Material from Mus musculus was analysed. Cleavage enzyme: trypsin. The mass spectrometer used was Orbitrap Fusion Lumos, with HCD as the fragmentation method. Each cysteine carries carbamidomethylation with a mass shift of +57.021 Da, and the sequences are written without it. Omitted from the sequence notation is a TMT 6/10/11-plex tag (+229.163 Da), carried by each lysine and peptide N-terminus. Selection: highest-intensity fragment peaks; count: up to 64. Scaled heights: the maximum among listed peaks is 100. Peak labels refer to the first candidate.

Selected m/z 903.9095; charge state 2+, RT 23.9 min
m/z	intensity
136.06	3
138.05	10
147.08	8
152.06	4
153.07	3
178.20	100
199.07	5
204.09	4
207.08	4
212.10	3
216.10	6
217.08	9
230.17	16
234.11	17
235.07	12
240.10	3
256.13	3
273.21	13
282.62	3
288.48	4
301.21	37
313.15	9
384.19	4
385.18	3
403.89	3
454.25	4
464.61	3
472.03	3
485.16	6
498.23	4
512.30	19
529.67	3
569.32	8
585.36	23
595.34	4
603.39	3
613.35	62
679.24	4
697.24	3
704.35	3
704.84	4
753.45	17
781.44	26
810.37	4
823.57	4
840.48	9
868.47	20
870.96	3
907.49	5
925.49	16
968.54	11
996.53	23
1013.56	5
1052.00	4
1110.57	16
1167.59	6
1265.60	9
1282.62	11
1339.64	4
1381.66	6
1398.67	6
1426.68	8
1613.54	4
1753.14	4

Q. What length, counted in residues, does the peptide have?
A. The peptide has 17 residues.

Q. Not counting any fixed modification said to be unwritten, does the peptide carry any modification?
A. Yes: oxidation on M15.

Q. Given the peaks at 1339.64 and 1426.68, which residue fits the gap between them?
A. The observed gap, 87.04, agrees with the residue mass of serine (S), 87.03.

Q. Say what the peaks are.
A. 147.08 [y1 +Q], 234.11 [y2 +S], 697.24 [y7], 301.21 [b1 +A], 512.30 [b3 +PN], 613.35 [b4 +T], 781.44 [b6 +PA], 868.47 [b7 +S], 925.49 [b8 +G], 996.53 [b9 +A], 1110.57 [b10 +N], 1167.59 [b11 +G], 1282.62 [b12 +D], 1339.64 [b13 +G], 1426.68 [b14 +S], 216.10 [y2-H2O], 217.08 [y2-NH3], 679.24 [y7-H2O], 595.34 [b4-H2O], 907.49 [b8-H2O], 1265.60 [b12-NH3], 273.21 [a1], 585.36 [a4], 753.45 [a6], 840.48 [a7], 968.54 [a9], 1398.67 [a14], 207.08 [int SM[+15.9949]-CO], 212.10 [int PN], 235.07 [int SM[+15.9949]], 256.13 [int PAS], 313.15 [int PNT], 384.19 [int NTPA], 498.23 [int PASGAN], 230.17 [cleaved tag]

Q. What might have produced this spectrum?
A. APNTPASGANGDGSM[+15.9949]SQ
ID confidence: 99%
Alternatives: none in contention

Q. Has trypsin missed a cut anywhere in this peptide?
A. The peptide contains none.

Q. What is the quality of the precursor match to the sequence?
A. The m/z calculates to 903.9099, so the error is -0.5 ppm.